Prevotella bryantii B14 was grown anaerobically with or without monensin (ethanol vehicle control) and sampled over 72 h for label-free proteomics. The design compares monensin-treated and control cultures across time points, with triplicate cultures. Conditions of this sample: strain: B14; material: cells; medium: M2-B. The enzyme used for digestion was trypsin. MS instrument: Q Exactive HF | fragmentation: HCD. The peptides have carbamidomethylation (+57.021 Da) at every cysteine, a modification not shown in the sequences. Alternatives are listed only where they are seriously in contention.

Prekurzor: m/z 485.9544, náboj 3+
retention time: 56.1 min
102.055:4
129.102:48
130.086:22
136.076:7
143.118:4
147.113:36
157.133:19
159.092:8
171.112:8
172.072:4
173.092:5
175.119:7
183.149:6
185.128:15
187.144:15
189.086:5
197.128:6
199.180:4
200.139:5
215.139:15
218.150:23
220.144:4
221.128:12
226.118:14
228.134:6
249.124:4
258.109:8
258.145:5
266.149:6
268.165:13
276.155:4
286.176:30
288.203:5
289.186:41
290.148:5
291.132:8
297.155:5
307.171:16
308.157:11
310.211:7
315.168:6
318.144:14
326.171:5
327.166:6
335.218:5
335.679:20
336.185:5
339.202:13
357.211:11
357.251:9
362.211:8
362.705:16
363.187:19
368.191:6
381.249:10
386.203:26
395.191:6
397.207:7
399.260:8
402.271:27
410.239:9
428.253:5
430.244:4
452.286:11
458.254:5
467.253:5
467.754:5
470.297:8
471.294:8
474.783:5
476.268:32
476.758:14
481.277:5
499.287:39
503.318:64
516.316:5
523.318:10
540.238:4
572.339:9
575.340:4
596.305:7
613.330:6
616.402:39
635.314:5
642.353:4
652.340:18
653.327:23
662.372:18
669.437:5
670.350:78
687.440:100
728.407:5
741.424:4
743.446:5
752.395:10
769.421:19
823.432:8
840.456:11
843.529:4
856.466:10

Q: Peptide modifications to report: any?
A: No, none.

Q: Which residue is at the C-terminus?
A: The residue is lysine (K).

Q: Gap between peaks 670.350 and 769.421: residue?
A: A residue mass of 99.068, that of valine (V), matches the observed gap of 99.071.

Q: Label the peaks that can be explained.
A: y1 +K (147.113), y2 +A (218.150), y3 +A (289.186), y4 +I (402.271), y5 +T (503.318), y6 +L (616.402), y7 +A (687.440), y9 +GV (843.529), b3 +KGE (315.168), b4 +A (386.203), b5 +L (499.287), b6 +N (613.330), b6 2+ (307.171), b7 +G (670.350), b7 2+ (335.679), b8 +V (769.421), b9 +A (840.456), y1-H2O (129.102), y1-NH3 (130.086), y2-H2O (200.139), y7-H2O 2+ (335.218), b3-H2O (297.155), b4-H2O (368.191), b5-H2O (481.277), b6-NH3 (596.305), b7-H2O (652.340), b7-NH3 (653.327), b7-NH3 2+ (327.166), b8-NH3 (752.395), b9-NH3 (823.432), b12-H2O 2+ (575.340), a5 (471.294), a7 (642.353), a8 (741.424), internal VA-CO (143.118), internal AL-CO (157.133), internal VA (171.112), internal NG (172.072), internal AL (185.128), internal LT-CO (187.144), internal LT-H2O (197.128), internal LT (215.139), internal LN (228.134), internal GEA (258.109), internal ALT-H2O (268.165), internal ALT (286.176), internal TIAA (357.211), internal ALTI (399.260), imm. E (102.055)

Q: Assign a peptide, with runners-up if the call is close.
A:
- KGEALNGVALTIAAK (0.99)

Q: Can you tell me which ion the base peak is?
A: m/z 687.440 is labelled y7, which refers to the last 7 residues (ALTIAAK), charge 1+.

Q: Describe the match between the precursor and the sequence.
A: Computed m/z 485.9558, giving -3.0 ppm error.